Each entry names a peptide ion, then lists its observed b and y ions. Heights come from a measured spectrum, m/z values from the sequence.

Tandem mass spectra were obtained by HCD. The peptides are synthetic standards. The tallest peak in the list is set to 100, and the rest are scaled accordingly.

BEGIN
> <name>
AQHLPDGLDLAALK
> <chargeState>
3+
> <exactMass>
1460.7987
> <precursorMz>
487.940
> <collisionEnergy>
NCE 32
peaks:
147.113=100 y1
200.103=1 b2
258.181=3 y5 2+
260.197=20 y2
331.234=17 y3
331.666=4 b6 2+
337.162=31 b3
360.177=6 b7 2+
402.271=41 y4
450.246=47 b4
474.233=7 b9 2+
506.787=3 y10 2+
515.355=30 y5
530.775=2 b10 2+
630.382=90 y6
662.326=4 b6
719.347=41 b7
743.466=3 y7
800.488=24 y8
832.431=2 b8
915.515=4 y9
947.458=10 b9
1012.567=3 y10
END

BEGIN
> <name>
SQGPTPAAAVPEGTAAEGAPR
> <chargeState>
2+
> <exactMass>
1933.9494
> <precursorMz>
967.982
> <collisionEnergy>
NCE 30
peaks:
216.098=8 b2
272.172=5 y2
273.119=3 b3
400.230=7 y4
471.220=5 b5
529.273=4 y5
671.347=4 y7
710.347=5 b8
732.876=3 y16 2+
781.384=5 b9
829.416=6 y9
860.437=7 y19 2+
880.452=12 b10
977.505=6 b11
1055.512=100 y11
1154.580=18 y12
1225.617=23 y13
1296.654=15 y14
1367.691=4 y15
1464.744=36 y16
END

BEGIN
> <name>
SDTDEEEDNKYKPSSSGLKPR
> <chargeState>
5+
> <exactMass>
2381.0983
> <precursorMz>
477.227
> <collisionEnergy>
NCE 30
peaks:
175.119=7 y1
203.066=45 b2
272.172=24 y2
285.690=3 y5 2+
304.114=5 b3
310.179=18 y9 3+
372.722=5 y7 2+
400.267=8 y3
407.231=5 y11 3+
416.238=12 y8 2+
449.930=4 y12 3+
464.764=100 y9 2+
487.944=20 y13 3+
513.351=4 y4
526.286=25 y14 3+
528.812=18 y10 2+
569.300=41 y15 3+
570.372=10 y5
610.343=14 y11 2+
612.315=43 y16 3+
655.329=47 y17 3+
657.404=10 y6
674.391=5 y12 2+
693.671=52 y18 3+
744.436=8 y7
788.926=7 y14 2+
831.468=7 y8
853.447=6 y15 2+
917.968=3 y16 2+
928.521=22 y9
END

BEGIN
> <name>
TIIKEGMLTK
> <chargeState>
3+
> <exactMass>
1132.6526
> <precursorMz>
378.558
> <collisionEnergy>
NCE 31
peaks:
147.113=67 y1
215.139=34 b2
248.160=45 y2
361.245=20 y3
403.726=46 y7 2+
460.268=13 y8 2+
492.285=4 y4
549.307=39 y5
678.349=100 y6
806.444=68 y7
END